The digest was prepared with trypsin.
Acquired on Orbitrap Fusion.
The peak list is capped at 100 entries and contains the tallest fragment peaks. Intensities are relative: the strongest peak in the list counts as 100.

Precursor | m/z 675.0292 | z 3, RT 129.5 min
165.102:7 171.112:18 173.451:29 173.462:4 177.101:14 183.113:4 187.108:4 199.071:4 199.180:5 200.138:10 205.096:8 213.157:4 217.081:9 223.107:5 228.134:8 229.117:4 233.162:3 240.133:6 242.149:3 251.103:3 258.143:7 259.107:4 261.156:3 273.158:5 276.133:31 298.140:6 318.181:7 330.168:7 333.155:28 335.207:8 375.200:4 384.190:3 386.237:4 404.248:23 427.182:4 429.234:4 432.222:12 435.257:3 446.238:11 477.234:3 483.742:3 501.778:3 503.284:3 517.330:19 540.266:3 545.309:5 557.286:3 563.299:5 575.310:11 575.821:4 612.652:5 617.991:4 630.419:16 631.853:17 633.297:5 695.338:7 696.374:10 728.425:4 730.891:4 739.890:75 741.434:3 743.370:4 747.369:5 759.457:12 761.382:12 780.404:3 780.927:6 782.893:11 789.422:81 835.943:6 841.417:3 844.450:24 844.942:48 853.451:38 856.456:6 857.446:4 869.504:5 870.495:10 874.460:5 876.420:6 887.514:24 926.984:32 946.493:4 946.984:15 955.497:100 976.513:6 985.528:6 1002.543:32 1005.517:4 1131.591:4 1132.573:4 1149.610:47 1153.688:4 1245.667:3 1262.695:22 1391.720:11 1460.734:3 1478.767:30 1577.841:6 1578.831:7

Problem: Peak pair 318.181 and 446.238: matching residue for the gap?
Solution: gap=128.057; residue=glutamine (Q); residue mass=128.059

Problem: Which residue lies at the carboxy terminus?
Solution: Residue: lysine (K).

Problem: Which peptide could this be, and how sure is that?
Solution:
1. IGFQVSELFDQELLKEK (high, 99%)

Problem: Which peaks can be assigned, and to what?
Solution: 955.497 = y16²⁺; 789.422 = y13²⁺; 739.890 = y12²⁺; 844.942 = y14-NH3²⁺; 1149.610 = y9; 853.451 = y14²⁺; 1002.543 = y8; 926.984 = y15²⁺; 276.133 = internal FQ; 1478.767 = y12; 333.155 = internal GFQ; 887.514 = y7; 844.450 = y14-H2O²⁺; 404.248 = y3; 1262.695 = y10; 517.330 = y4; 171.112 = b2; 631.853 = y10²⁺; 630.419 = y5; 946.984 = y16-NH3²⁺; 177.101 = internal GF-CO; 432.222 = internal GFQV; 761.382 = b7; 759.457 = y6; 446.238 = b4; 575.310 = y9²⁺; 1391.720 = y11; 200.138 = internal QV-CO; 696.374 = y11²⁺; 870.495 = y7-NH3; 217.081 = internal SE; 205.096 = internal GF; 228.134 = internal QV; 318.181 = b3; 258.143 = y2-H2O; 330.168 = internal SEL; 1578.831 = y13 M+1; 985.528 = y8-NH3; 856.456 = b8-H2O; 1577.841 = y13; 874.460 = b8; 545.309 = b5; 869.504 = y7-H2O; 743.370 = b7-H2O; 429.234 = internal VSEL; 730.891 = y12-H2O²⁺; 946.493 = y16-H2O²⁺; 375.200 = internal FQV; 1132.573 = y9-NH3; 857.446 = b8-NH3; 1131.591 = y9-H2O; 187.108 = internal VS; 386.237 = y3-H2O; 199.071 = internal SE-H2O; 1245.667 = y10-NH3; 501.778 = y8²⁺; 435.257 = y7-H2O²⁺; 477.234 = internal SELF